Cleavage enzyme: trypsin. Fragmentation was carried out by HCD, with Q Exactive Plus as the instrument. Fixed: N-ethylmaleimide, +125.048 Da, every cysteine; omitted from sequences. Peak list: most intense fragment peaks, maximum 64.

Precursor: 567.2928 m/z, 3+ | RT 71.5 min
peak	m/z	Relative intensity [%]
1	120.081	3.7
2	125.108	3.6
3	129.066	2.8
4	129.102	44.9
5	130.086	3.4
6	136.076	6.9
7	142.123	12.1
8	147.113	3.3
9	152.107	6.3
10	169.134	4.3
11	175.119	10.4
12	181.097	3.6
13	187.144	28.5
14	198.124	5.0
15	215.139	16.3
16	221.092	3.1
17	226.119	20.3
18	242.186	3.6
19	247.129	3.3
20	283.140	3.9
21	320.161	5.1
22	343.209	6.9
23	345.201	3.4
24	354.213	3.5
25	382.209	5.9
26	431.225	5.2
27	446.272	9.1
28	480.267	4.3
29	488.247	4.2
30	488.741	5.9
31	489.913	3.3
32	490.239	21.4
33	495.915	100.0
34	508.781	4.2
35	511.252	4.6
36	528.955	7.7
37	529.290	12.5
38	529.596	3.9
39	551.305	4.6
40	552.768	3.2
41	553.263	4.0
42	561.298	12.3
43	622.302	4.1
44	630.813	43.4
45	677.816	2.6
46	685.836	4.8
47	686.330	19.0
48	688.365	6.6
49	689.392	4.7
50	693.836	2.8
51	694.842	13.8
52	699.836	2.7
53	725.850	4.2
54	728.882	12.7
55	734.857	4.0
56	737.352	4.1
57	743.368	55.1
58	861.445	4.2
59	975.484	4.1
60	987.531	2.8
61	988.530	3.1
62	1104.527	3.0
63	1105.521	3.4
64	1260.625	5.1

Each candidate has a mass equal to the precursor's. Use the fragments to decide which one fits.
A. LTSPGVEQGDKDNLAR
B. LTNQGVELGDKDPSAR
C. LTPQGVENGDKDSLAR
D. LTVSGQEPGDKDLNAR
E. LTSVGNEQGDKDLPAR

It's C: LTPQGVENGDKDSLAR. b and y ion matches: 3 for A, 3 for B, 16 for C, 4 for D and 4 for E.

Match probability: 99%
Peak assignments: {"175.119": "y1", "187.144": "a2", "198.124": "int. PQ-28", "215.139": "b2", "226.119": "int. PQ", "283.140": "int. PQG", "345.201": "y6^2+", "382.209": "int. PQGV", "431.225": "y8^2+", "446.272": "y4", "488.247": "y9^2+", "495.915": "y14^3+", "511.252": "int. PQGVE", "529.596": "y15^3+", "552.768": "y10^2+", "561.298": "y5", "622.302": "y12-17^2+", "630.813": "y12^2+", "685.836": "y13-18^2+", "686.330": "y13-17^2+", "689.392": "y6", "694.842": "y13^2+", "734.857": "y14-17^2+", "743.368": "y14^2+", "861.445": "y8", "975.484": "y9", "1104.527": "y10", "1260.625": "y12"}